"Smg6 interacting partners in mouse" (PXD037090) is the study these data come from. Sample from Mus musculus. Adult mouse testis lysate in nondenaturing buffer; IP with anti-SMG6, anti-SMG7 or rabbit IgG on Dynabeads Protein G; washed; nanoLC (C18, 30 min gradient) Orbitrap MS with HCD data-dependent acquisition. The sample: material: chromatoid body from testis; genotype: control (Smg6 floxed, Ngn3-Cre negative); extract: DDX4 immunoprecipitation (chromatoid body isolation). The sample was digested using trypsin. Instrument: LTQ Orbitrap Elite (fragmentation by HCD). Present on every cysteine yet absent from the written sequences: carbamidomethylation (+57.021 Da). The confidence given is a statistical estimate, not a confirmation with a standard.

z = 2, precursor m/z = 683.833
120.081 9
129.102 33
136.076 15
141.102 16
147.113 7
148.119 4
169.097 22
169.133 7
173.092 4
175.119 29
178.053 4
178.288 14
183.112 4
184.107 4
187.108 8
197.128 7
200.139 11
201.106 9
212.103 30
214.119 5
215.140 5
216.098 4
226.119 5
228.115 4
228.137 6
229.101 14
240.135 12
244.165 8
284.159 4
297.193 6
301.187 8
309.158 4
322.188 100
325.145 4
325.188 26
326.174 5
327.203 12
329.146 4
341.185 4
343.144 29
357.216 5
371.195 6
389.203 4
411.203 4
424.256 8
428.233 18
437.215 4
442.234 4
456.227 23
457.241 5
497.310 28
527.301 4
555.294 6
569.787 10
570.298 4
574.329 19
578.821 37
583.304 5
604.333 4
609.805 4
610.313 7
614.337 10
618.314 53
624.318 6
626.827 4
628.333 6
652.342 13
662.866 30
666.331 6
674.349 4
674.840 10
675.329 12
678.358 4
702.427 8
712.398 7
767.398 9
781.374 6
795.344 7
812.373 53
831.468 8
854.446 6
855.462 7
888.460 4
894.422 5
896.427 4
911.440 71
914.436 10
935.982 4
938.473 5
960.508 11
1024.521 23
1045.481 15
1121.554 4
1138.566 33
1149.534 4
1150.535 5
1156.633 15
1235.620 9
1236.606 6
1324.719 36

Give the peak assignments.
y1 175.119; y2 322.188; y3 437.215; y5 652.342; y6 812.373; y7 911.440; y8 1024.521; y9 1138.566; y9++ 569.787; y10 1235.620; y10++ 618.314; b2 229.101; b3 343.144; b4 456.227; b5 555.294; b9 1045.481; y6-NH3 795.344; y7-NH3 894.422; y10-NH3++ 609.805; a2 201.106; a4 428.233; a5 527.301; internal PN-CO 184.107; internal PN 212.103; internal PNI 325.188; internal NIV 327.203; internal PNIV 424.256; imm(F) 120.081

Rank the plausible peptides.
{"MPNIVCSKDFR": 0.99}

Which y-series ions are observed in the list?
y1, y2, y3, y5, y6, y7, y8, y9 and y10.